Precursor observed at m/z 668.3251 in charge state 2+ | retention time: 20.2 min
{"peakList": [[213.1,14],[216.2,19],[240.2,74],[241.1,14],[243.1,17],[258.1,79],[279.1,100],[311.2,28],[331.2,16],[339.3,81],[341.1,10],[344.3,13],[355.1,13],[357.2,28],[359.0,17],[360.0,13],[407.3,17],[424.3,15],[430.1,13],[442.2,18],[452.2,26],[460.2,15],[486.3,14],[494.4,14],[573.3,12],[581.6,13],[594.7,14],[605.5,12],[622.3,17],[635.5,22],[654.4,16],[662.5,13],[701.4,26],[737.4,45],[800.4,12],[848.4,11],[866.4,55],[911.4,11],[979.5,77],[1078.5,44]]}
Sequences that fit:
- EQVLEDQSKPY	almost certain
Mods: none
Molecular formula: C58H90N14O22
Monoisotopic mass: 1334.6354 Da
Error: +0.2 ppm
Backbone bonds with an ion: 8 of 10
Organism: Caenorhabditis elegans
Specificity: one end was not made by the enzyme
Order not fixed by the main ion series: E1-Q2, P10-Y11
Ions assigned:
y2+ 279.1
y3+ 407.3
y4+ 494.4
y5+ 622.3
y6+ 737.4
y7+ 866.4
y8+ 979.5
y9+ 1078.5
b2+ 258.1
b3+ 357.2
y7-H2O+ 848.4
b2-H2O+ 240.2
b3-H2O+ 339.3
b4-H2O+ 452.2
b8-H2O+ 911.4
a4+ 442.2

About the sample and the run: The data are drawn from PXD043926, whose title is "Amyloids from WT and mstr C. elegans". Material from Caenorhabditis elegans was analysed. Sample details: strain: N2; genotype: wild type; material: whole worms; time: young adult; extract: amyloid enrichment (water-recovered, NaCl-precipitated insoluble fraction). The protein sample was treated with trypsin for digestion. Mass spectrometer: Orbitrap Fusion Lumos. Fragmentation method: HCD. Expect fragment mass errors of up to 0.5 m/z.